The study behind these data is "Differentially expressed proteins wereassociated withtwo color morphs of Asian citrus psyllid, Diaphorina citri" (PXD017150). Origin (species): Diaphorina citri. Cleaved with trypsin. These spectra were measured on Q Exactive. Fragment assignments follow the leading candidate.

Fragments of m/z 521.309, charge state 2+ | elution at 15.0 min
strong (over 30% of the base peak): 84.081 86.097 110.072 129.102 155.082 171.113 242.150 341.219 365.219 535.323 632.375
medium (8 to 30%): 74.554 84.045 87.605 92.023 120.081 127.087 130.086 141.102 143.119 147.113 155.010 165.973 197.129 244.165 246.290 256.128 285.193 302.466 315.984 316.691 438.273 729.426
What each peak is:
147.113,y1 +K
244.165,y2 +P
341.219,y3 +P
438.273,y4 +P
535.323,y5 +P
632.375,y6 +P
316.691,y6(2+)
729.426,y7 +P
365.219,y7(2+)
171.113,b2 +VA
242.150,b3 +A
129.102,y1-H2O
130.086,y1-NH3
143.119,a2
84.081,imm. K-NH3
Interpretation: VAAAPPPPPPK - 99%
Modified residues: none | Bond coverage: 9 of 10 | Residues whose order the peaks leave open: V1-A2